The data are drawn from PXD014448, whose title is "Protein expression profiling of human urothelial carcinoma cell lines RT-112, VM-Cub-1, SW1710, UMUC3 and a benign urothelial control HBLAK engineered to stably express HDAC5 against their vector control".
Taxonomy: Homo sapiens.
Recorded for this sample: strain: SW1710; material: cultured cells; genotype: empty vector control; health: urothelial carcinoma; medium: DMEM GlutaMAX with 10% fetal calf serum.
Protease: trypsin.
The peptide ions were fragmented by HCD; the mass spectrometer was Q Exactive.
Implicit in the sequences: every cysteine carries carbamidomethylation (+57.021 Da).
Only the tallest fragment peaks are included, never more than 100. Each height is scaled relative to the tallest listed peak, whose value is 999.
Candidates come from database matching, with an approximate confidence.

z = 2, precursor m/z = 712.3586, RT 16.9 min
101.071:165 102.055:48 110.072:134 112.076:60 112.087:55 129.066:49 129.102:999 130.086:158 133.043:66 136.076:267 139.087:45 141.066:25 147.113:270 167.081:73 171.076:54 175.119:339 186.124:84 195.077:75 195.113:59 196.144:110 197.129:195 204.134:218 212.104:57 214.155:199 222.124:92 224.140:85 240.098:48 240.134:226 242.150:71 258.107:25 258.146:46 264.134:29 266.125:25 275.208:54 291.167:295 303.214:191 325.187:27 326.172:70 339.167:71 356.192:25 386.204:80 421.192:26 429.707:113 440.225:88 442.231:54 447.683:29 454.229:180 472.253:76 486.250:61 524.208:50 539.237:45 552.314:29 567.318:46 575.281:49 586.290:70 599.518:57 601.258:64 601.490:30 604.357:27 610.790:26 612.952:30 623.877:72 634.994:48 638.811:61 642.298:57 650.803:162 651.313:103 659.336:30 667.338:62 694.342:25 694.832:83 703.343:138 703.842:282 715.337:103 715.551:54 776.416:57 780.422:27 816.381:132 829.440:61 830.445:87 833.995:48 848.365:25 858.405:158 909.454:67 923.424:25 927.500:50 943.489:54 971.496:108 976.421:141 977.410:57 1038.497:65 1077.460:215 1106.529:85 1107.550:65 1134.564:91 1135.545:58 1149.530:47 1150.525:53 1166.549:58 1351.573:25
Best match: EKQEEIDNYKK
ID confidence: 99%
Could also be: none found
Mods: none
Elemental formula: C61H98N16O23
Monoisotopic mass: 1422.6991 Da
Bonds covered: 8 of 10
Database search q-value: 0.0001
Source protein: ELKS/Rab6-interacting/CAST family member 1 (ERC1, Q8IUD2)
Taxon: Homo sapiens
Neutral mass: 1422.703 Da
Order not fixed by the main ion series: E1-K2, N8-Y9
Annotated peaks: y1-H2O+ at 129.102, precursor-NH3++ at 703.842, y1+ at 147.113, Imm-Y at 136.076, b2-H2O+ at 240.134, Imm-Q at 101.071, y1-NH3+ at 130.086, precursor-H2O++ at 703.343, b3+ at 386.204, y7+ at 909.454, y8+ at 1038.497, y5+ at 667.338, y9+ at 1166.549, y2+ at 275.208, y9-NH3+ 13C at 1150.525, y9-NH3++ at 575.281, a1+ at 102.055, y9-NH3+ at 1149.530, b2+ at 258.146, y4+ at 552.314, y6+ at 780.422